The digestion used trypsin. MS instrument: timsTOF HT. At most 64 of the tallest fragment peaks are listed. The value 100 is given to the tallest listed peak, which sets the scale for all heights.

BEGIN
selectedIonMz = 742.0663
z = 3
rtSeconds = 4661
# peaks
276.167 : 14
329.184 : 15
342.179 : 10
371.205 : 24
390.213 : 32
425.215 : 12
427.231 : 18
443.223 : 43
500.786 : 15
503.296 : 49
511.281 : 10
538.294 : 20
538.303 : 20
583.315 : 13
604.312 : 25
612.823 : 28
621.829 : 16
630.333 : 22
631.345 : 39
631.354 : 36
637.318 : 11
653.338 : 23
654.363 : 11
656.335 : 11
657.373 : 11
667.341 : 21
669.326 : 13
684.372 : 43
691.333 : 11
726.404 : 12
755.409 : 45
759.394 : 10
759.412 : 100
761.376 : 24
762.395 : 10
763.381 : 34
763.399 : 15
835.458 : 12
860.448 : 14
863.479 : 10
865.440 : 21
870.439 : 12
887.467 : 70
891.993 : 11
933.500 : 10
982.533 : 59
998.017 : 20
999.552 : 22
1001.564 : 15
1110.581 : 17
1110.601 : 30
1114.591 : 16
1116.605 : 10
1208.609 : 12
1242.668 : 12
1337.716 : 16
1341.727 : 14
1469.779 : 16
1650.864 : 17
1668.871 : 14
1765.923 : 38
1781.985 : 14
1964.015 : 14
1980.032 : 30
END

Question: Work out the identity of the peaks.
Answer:
ion	m/z
y(2)	276.167
y(3)	390.213
y(4)	503.296
y(5)	631.354
y(6)	759.412
y(7)	887.467
y(8)^2	500.786
y(9)	1114.591
y(10)	1242.668
y(10)^2	621.829
y(11)	1341.727
y(12)	1469.779
y(14)	1668.871
y(15)	1781.985
b(3)	342.179
b(4)	443.223
b(6)	684.372
b(7)	755.409
b(9)	982.533
b(10)	1110.581
b(12)	1337.716
y(6)-H2O^2	371.205
y(7)-NH3	870.439
y(10)-H2O^2	612.823
y(12)-H2O^2	726.404
y(13)-NH3^2	762.395
y(14)-H2O	1650.864
y(16)-NH3^2	933.500
y(17)-NH3	1980.032
b(4)-H2O	425.215
b(5)-H2O	538.294
b(6)-NH3	667.341
b(8)-H2O	865.440
INT internal	329.184
QAQV internal	427.231

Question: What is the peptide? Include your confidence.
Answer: NINTLQAQVQNLQQQLNTR, 0.99

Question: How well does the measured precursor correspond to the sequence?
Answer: Since the calculated m/z is 742.0646, the error works out to +2.3 ppm.

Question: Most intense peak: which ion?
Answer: The annotation at m/z 759.412 is y(6), which stands for the last 6 residues (QQLNTR), charge 1+.

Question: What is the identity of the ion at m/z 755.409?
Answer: Peak at m/z 755.409, assigned b(7): the first 7 residues (NINTLQA), charge 1+.

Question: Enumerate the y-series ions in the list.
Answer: y2, y3, y4, y5, y6, y7, y8, y9, y10, y11, y12, y14 and y15.